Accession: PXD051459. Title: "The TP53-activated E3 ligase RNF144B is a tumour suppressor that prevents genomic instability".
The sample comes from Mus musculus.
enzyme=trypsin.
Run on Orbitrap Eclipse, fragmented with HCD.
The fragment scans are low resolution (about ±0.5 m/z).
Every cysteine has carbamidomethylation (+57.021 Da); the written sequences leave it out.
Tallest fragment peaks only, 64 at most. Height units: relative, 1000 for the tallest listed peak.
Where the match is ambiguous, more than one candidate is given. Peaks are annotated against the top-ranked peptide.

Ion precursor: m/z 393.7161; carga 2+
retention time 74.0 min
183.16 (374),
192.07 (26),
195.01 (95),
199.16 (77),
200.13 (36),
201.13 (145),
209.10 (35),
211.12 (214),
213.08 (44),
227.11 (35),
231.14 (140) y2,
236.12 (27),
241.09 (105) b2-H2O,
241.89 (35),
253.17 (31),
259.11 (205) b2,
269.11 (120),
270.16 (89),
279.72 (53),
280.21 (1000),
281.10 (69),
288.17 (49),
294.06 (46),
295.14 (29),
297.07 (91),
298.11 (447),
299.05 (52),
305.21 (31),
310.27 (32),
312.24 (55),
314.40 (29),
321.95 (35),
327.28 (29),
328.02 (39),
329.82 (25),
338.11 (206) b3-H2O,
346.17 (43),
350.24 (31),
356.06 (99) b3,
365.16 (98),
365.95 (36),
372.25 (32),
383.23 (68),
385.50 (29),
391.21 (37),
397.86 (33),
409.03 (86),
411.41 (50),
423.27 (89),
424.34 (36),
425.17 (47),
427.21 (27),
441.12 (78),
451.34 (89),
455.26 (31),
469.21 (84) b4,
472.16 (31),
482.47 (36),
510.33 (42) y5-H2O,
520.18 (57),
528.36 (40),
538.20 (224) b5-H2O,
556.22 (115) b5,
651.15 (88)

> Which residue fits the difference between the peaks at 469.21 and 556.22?
The separation is 87.01, consistent with serine (S) at residue mass 87.03.

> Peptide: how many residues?
The peptide is 7 residues long.

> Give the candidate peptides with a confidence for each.
EEPLSIV
Reliability: high